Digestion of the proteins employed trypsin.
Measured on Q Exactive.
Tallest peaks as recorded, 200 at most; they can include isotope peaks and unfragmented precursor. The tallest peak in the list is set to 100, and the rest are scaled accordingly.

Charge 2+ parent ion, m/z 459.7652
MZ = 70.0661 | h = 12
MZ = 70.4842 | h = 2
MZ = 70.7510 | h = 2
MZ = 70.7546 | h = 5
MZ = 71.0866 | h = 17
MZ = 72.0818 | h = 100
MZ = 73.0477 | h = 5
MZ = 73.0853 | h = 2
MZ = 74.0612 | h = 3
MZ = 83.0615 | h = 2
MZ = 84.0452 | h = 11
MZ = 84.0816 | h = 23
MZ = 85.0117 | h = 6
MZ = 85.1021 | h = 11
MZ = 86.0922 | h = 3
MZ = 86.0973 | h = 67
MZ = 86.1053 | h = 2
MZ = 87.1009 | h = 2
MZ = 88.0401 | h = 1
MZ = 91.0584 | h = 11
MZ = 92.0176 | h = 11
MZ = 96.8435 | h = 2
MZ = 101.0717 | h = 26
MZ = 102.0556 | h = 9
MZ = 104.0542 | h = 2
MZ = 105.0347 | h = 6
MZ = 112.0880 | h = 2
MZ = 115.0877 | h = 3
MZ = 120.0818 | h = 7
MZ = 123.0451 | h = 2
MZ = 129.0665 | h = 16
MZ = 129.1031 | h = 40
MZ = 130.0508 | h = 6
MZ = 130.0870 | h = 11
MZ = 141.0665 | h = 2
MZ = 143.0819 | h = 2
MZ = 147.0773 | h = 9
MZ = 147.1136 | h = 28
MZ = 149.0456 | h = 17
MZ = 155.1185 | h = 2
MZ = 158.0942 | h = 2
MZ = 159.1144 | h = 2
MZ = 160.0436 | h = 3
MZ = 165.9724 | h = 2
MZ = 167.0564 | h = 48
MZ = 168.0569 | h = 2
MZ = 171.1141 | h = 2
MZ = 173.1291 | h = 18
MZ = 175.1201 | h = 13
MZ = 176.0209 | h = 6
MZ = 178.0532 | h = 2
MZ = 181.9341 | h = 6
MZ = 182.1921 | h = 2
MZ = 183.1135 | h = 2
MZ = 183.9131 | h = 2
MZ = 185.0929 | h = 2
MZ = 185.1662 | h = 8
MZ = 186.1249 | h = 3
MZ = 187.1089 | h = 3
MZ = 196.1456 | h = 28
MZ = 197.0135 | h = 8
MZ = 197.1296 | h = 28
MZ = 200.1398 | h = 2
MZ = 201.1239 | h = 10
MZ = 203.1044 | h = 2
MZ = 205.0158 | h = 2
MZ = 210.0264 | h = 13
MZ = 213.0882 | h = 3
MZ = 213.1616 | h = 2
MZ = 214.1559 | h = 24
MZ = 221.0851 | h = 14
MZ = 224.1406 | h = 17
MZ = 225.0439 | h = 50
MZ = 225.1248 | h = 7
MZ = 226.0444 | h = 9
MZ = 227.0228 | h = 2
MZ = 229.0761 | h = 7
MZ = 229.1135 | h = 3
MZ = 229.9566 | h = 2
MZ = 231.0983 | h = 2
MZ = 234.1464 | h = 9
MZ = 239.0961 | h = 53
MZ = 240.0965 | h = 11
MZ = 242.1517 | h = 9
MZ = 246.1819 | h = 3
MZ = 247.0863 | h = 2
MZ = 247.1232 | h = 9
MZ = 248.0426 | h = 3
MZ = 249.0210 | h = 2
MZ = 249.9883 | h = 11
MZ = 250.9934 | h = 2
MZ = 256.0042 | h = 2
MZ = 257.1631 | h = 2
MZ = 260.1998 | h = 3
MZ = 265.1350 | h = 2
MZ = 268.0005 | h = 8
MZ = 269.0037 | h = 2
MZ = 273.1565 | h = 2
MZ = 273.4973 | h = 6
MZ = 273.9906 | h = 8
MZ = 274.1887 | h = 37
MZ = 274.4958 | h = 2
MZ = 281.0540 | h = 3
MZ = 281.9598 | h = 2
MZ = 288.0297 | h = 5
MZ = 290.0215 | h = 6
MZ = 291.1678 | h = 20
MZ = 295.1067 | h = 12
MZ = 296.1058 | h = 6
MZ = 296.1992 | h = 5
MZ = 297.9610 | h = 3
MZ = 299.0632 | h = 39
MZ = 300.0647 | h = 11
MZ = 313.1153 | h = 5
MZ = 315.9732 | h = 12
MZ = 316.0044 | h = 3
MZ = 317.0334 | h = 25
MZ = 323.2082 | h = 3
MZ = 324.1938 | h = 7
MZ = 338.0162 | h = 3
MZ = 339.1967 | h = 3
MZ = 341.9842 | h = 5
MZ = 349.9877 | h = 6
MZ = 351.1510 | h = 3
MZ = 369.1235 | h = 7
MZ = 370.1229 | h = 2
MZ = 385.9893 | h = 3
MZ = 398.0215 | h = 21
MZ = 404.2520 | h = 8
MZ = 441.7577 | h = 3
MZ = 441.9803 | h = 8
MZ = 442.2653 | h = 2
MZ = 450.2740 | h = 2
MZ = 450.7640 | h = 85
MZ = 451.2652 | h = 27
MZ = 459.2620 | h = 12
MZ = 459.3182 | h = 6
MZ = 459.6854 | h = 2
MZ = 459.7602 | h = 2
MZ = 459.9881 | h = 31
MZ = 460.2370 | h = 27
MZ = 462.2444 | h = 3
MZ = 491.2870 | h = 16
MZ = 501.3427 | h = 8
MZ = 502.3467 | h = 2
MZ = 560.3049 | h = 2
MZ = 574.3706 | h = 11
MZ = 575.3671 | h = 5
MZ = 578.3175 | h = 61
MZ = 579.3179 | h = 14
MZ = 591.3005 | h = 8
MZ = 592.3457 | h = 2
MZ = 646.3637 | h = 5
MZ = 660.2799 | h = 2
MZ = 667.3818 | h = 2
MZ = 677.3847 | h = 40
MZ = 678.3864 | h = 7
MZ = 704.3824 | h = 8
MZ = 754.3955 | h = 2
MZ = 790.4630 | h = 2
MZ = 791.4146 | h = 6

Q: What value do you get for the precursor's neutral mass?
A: 917.516 Da, the result of (m/z minus 1.00728) times 2.

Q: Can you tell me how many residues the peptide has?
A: A total of 9 residues.

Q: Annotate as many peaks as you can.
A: imm(V) 72.08 | prec-H2O²⁺ 450.76 | imm(L/I) 86.10 | y(6) 578.32 | y(7) 677.38 | y(1)-H2O 129.10 | y(1) 147.11 | prec-H2O²⁺ M+1 451.27 | a(1) 101.07 | a(2) 214.16 | imm(K-NH3) 84.08 | y(3) 291.17 | b(2)-H2O 224.14 | y(5) 491.29 | y(6) M+1 579.32 | imm(Q-NH3) 84.05 | y(1)-NH3 130.09 | y(2) 234.15 | b(2) 242.15 | y(4) 404.25 | b(3)-NH3 324.19 | y(7) M+1 678.39 | b(2)-NH3 225.12 | b(3)-H2O 323.21 | y(7)²⁺ 339.20 | imm(L/I) M+1 87.10 | y(6)-H2O 560.30 | b(7)-H2O 667.38 | y(3)-H2O 273.16 | imm(V) M+1 73.09

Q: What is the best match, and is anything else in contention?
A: QLVSSLGSK - almost certain